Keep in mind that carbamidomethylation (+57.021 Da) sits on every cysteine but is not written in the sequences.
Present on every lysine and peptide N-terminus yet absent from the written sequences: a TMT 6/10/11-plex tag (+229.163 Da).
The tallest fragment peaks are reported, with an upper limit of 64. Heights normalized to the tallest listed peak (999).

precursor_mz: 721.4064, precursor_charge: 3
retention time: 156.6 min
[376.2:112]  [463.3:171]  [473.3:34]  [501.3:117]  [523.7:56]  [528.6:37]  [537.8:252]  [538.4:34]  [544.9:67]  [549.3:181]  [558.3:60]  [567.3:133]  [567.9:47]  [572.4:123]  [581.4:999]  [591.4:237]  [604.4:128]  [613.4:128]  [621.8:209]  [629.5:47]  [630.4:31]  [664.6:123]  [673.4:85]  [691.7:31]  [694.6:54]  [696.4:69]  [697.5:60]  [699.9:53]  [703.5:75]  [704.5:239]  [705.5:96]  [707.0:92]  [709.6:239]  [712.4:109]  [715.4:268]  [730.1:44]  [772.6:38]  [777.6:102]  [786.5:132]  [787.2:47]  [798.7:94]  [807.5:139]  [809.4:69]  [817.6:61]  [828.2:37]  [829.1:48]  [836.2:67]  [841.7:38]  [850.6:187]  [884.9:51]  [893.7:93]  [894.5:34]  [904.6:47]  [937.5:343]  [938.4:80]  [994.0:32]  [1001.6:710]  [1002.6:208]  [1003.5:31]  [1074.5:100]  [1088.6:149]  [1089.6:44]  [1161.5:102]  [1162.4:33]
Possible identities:
  FGDFLQHSPSILQSK, probability 99%
Precursor mass error: +1.7 ppm
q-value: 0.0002
Taxon: Homo sapiens
Labelled peaks: 581.4 -> b_8(2+); 1001.6 -> y_7; 937.5 -> b_6; 715.4 -> p-18(3+); 537.8 -> b_7(2+); 704.5 -> y_4; 591.4 -> y_3; 1002.6 -> y_7 M+1; 850.6 -> b_13(2+); 549.3 -> b_3; 463.3 -> y_2; 1088.6 -> y_8; 807.5 -> y_12(2+); 786.5 -> b_12(2+); 604.4 -> y_9-18(2+); 613.4 -> y_9(2+); 572.4 -> b_8-18(2+); 501.3 -> y_7(2+); 376.2 -> y_1; 1161.5 -> b_8; 777.6 -> b_12-18(2+); 1074.5 -> b_7; 705.5 -> y_4 M+1; 893.7 -> y_14(2+) or b_14(2+); 673.4 -> b_10(2+); 938.4 -> b_6 M+1; 809.4 -> b_5; 696.4 -> b_4; 544.9 -> y_8(2+); 817.6 -> y_5; 904.6 -> y_6; 1089.6 -> y_8 M+1; 730.1 -> b_11(2+); 1162.4 -> b_8 M+1

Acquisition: Sample species: Homo sapiens. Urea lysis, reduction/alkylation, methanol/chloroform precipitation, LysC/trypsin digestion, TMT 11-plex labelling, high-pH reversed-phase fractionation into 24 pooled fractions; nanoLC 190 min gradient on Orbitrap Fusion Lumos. Sample conditions: run type: fraction series; strain: Jurkat; material: cells; health: T-cell acute lymphoblastic leukemia cell line; time: 4 hours; tmt channels: vehicle (DMSO) x3, ALV1 1 µM, ALV2 1 µM; fraction: 5. Protease: trypsin. Instrument used: Orbitrap Fusion Lumos. Fragmentation used: CID. Fragment tolerance: 0.5 m/z.